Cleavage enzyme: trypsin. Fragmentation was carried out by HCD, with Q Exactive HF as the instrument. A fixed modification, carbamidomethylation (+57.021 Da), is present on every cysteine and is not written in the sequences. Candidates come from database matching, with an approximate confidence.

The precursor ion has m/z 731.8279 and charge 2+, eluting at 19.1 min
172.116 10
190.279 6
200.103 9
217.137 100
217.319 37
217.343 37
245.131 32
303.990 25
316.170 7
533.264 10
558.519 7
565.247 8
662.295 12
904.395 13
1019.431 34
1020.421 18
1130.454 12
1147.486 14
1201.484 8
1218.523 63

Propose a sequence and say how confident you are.
MIAQDNQEEEQK 0.99

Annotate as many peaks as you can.
200.103 (internal-AQ) | 217.137 (a(2)) | 245.131 (b(2)) | 316.170 (b(3)) | 533.264 (y(4)) | 565.247 (y(9)-H2O++) | 662.295 (y(5)) | 904.395 (y(7)) | 1019.431 (y(8)) | 1130.454 (y(9)-NH3) | 1147.486 (y(9)) | 1201.484 (y(10)-NH3) | 1218.523 (y(10))

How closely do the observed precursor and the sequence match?
We calculate m/z 731.8276, so the error is +0.5 ppm.

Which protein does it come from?
Complexin-3b (cplx3b, D2K290), residues 106 to 117.

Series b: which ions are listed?
b2 and b3.

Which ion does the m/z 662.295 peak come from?
That's y(5) at m/z 662.295, in other words the last 5 residues (EEEQK), charge 1+.